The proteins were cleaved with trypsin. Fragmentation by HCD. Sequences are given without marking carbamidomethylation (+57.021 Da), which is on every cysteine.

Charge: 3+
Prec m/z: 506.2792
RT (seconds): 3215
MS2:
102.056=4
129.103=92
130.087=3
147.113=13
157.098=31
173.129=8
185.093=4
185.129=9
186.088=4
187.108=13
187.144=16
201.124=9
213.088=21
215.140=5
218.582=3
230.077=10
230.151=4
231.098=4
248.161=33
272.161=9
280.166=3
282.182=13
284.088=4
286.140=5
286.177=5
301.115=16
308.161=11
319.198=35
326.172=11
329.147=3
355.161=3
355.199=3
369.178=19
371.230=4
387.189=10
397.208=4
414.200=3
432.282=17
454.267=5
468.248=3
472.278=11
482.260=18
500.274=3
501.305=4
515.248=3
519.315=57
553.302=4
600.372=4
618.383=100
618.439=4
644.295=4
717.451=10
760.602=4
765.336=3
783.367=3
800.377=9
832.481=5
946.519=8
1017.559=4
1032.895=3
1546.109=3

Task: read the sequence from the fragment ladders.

At charge 3+, a precursor m/z of 506.2792 gives a neutral mass of 1515.816 Da.

y series (read from the C-terminus; start 19.018, water plus a proton):
y1 147.113: +128.095 = K
y2 248.161: +101.048 = T
y3 319.198: +71.037 = A
y4 432.282: +113.084 = L/I
y5 519.315: +87.033 = S
y6 618.383: +99.068 = V
y7 717.451: +99.068 = V
y8 832.481: +115.030 = D
y9 946.519: +114.038 = N
y10 1017.559: +71.040 = A
Last y ion to MH+: 499.26 = a gap, not read here

The b-ion series, read from the N-terminus, with a start of 1.007 (one proton):
b(n) 157.098: +156.091 = a mass that would fit R, or G + V
b(n) 286.140: +129.042 = E
b(n) 387.189: +101.049 = T
b(n) 500.274: +113.085 = L/I
b(n) 800.377: +300.103 = a mass that would fit H + Y, or N + W

From these steps alone: [gap 156.091]ETLANDVVSLATK. Leu and Ile weigh the same, so both are written L.

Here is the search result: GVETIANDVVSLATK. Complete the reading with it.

GV accounts for the 156.091 gap (calc. 156.090).
Whole peptide: calculated 1515.814 Da, measured 1515.816.

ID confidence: 0.99
Fragment annotation:
618.383	y(6)
129.103	a(2)
519.315	y(5)
319.198	y(3)
248.161	y(2)
157.098	b(2)
213.088	int ET-H2O
369.178	b(4)-H2O
482.260	b(5)-H2O
432.282	y(4)
187.144	int TI-CO
301.115	int AND
147.113	y(1)
187.108	int VS
472.278	a(5)
387.189	b(4)
717.451	y(7)
230.077	int ND
800.377	b(8)
201.124	int SL
272.161	int SLA
185.129	int IA
173.129	int SL-CO
946.519	y(9)
286.140	b(3)
832.481	y(8)
215.140	int TI
286.177	int TIA
600.372	y(6)-H2O
553.302	b(6)-H2O
231.098	int ET
1017.559	y(10)
186.088	int AN
371.230	int VSLA
501.305	y(5)-H2O
102.056	imm E
230.151	y(2)-H2O
414.200	int IAND
329.147	int NDV
130.087	y(1)-NH3
500.274	b(5)